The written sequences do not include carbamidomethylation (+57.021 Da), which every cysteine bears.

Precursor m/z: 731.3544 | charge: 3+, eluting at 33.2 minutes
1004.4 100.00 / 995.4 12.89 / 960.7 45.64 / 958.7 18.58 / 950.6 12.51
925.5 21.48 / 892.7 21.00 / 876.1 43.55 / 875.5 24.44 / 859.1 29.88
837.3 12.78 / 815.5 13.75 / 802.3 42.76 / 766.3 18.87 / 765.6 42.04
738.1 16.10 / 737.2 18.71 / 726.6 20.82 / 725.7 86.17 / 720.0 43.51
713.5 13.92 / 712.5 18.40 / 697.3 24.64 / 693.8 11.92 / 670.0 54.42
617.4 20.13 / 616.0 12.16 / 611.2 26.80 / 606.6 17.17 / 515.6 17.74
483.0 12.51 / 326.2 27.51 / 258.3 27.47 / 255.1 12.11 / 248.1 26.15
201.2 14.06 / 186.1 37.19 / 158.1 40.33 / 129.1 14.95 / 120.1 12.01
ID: NASAVFEHEATTSKISEDQK
Chance of being right: 90%
Modified residues: none
Precursor mass error: +0.9 ppm
Share of listed intensity explained: 50%
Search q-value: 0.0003
Residues whose order the peaks leave open: N1-A2, A4-V5, E7-S16, E17-K20
Identified fragments:
  120.1 Imm-F
  129.1 y1-H2O
  158.1 a2
  186.1 b2
  255.1 b3-H2O
  326.2 b4-H2O
  670.0 y18+++
  725.7 precursor-H2O+++
  737.2 y13++ or b14++
  802.3 y14++
  837.3 b16++
  875.5 y15++
  950.6 b18-H2O++
  960.7 y17++
  1004.4 y18++

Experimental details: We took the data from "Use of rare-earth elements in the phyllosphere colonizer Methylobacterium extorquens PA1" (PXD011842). The analysed material came from Methylorubrum extorquens PA1. Recorded for this sample: strain: PA1; material: bacterial cells. Digestion enzyme: trypsin. The spectra come from Orbitrap Fusion, and fragmentation was by HCD. The fragment scans are low resolution (about ±0.5 m/z).